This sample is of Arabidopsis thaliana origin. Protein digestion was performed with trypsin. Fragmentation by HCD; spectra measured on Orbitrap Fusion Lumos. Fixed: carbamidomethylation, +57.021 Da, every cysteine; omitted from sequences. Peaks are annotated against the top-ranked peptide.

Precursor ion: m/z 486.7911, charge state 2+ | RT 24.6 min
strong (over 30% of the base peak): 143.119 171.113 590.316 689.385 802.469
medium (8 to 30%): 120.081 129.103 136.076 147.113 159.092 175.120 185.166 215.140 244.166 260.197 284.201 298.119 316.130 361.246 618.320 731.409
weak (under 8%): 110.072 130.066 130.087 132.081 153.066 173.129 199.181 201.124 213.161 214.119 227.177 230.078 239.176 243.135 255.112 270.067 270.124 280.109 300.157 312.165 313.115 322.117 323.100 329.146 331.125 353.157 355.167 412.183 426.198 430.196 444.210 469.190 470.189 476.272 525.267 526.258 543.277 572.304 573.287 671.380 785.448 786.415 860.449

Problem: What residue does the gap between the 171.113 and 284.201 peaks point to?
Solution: Here the gap is 113.088, a match for leucine or isoleucine (L/I) with its residue mass of 113.084.

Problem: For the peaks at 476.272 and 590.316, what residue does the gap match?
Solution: Difference 114.044, in line with asparagine (N) (residue mass 114.043).

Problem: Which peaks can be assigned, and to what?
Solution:
y1 147.11
y2 260.20
y3 361.25
y4 476.27
y5 590.32
y6 689.39
y7 802.47
b2 171.11
b3 284.20
y1-H2O 129.10
y1-NH3 130.09
y5-H2O 572.30
y5-NH3 573.29
y6-H2O 671.38
y7-NH3 785.45
a2 143.12
internal LV-CO 185.17
internal LL-CO 199.18
internal LV 213.16
internal VN 214.12
internal TL 215.14
internal LL 227.18
internal ND 230.08
internal NDT-H2O 313.12
internal VND 329.15
internal NDT 331.13
internal VNDT 430.20
internal NDTL 444.21

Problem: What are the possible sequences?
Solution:
  GLLVNDTLK	99%